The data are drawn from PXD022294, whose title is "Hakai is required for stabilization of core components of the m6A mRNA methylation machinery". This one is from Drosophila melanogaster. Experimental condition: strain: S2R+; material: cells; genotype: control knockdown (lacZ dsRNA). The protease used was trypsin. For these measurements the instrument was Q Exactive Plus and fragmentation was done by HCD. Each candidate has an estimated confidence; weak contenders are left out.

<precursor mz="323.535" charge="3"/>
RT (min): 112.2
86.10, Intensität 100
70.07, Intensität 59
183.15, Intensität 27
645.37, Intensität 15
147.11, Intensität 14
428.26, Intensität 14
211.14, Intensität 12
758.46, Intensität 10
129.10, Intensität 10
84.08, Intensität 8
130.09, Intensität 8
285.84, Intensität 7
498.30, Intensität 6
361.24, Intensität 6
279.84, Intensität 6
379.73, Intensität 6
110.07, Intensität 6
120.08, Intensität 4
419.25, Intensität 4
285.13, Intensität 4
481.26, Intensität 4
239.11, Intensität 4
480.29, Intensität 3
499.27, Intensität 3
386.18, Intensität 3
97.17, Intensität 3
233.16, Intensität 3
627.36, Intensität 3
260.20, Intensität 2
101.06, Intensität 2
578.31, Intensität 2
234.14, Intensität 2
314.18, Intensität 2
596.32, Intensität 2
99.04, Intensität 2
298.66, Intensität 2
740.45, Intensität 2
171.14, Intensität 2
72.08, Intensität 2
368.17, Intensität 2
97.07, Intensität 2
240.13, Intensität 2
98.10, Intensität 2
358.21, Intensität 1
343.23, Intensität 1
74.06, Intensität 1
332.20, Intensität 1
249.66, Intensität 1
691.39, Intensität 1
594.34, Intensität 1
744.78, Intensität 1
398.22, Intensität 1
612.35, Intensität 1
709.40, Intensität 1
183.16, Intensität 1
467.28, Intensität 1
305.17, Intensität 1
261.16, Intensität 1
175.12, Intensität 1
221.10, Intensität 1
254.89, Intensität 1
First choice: LPLFHTLK, probability 99%
Mods: none
Theoretical neutral mass: 967.5855 Da
Share of listed intensity explained: 89%
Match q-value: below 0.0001
Measured neutral mass: 967.583 Da
Order not fixed by the main ion series: none
Explained peaks: immonium P 70.07 | y1++ 74.06 | immonium K-NH3 84.08 | immonium L/I 86.10 | immonium H 110.07 | immonium F 120.08 | y1-H2O+ 129.10 | y1-NH3+ 130.09 | y1+ 147.11 | a2+ 183.15 | b2+ 211.14 | internal-HT-H2O 221.10 | internal-LF-CO 233.16 | internal-HT 239.11 | y4++ 249.66 | y2+ 260.20 | internal-LF 261.16 | internal-FH 285.13 | y7+++ 285.84 | y5-H2O++ 314.18 | y3-H2O+ 343.23 | internal-PLF 358.21 | y3+ 361.24 | internal-FHT-H2O 368.17 | y6++ 379.73 | internal-FHT 386.18 | internal-LFH 398.22 | y7-H2O++ 419.25 | y7++ 428.26 | y4-H2O+ 480.29 | y4+ 498.30 | internal-LFHT 499.27 | internal-PLFHT 596.32 | y5-H2O+ 627.36 | y5+ 645.37 | b6-H2O+ 691.39 | b6+ 709.40 | y6-H2O+ 740.45 | y6+ 758.46